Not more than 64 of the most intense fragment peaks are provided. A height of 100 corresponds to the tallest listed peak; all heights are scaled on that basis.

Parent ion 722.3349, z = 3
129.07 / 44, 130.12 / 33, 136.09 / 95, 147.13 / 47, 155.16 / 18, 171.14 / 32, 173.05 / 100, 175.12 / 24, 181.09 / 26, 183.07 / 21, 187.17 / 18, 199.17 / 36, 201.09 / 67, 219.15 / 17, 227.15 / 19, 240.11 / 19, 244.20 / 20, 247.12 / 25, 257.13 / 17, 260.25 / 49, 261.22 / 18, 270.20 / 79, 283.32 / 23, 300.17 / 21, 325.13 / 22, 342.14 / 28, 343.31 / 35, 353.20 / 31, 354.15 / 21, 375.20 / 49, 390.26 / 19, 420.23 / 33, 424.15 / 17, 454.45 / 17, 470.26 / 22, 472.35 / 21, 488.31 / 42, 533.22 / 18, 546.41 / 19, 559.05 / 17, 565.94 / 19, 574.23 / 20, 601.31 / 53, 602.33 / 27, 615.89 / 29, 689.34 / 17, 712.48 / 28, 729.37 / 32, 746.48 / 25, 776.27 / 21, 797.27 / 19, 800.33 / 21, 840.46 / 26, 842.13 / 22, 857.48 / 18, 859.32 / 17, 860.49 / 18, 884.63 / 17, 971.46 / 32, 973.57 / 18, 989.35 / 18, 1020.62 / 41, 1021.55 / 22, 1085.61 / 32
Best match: not identified
Precursor neutral mass: 2163.983 Da

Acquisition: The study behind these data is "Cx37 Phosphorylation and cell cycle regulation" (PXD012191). Species sampled: Mus musculus. The sample: strain: iRin37-WT (rat insulinoma cell line); material: cells, immunoprecipitated Cx37 gel band; genotype: doxycycline-inducible wild type Cx37; time: 24 h doxycycline induction; extract: Cx37 immunoprecipitation, in-gel trypsin digest. Acquisition was done on Orbitrap Fusion Lumos. Fragment masses are of low resolution, good to about 0.5 m/z.